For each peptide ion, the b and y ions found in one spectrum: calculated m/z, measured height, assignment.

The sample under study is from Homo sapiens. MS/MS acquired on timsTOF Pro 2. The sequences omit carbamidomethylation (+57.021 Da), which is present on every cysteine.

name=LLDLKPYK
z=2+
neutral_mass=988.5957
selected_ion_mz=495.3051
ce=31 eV
Ion m/z          abundance [%]    Ion
==================================================
876.52           38               y7
763.43           51               y6
648.41           100              y5
535.32           68               y4
407.23           25               y3
342.20           35               b3
310.18           49               y2
END

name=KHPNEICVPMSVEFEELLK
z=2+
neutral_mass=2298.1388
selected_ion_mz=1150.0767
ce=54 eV
Ion m/z          abundance [%]    Ion
==================================================
1693.85          73               y14
1321.67          49               y11
1206.58          100              b10
978.48           84               b8
778.43           42               y6
719.38           66               b6
631.37           73               y5
606.30           79               b5
END

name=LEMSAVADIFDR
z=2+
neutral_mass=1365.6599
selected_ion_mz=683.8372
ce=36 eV
Ion m/z          abundance [%]    Ion
==================================================
1124.54          71               y10
993.50           56               y9
906.47           47               y8
835.43           36               y7
736.36           46               y6
665.33           100              y5
550.30           48               y4
532.24           53               b5
END

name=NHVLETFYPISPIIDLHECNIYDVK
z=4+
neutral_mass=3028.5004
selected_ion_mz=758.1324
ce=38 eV
Ion m/z          abundance [%]    Ion
==================================================
1518.73          33               y12
1405.64          42               y11
1177.53          68               y9
1040.47          27               y8
1013.52          87               y17 2+
1004.48          46               b8
911.43           56               y7
908.45           33               y15 2+
864.93           58               y14 2+
841.42           82               b7
694.35           56               b6
645.81           100              y10 2+
593.30           44               b5
524.27           29               y4
464.26           98               b4
361.21           43               y3
351.18           61               b3
252.11           72               b2
END

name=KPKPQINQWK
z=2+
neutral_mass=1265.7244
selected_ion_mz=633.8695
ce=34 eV
Ion m/z          abundance [%]    Ion
==================================================
1041.58          71               y8
913.49           100              y7
816.44           30               y6
692.45           47               b6
579.36           37               b5
461.25           55               y3
226.15           43               b2
END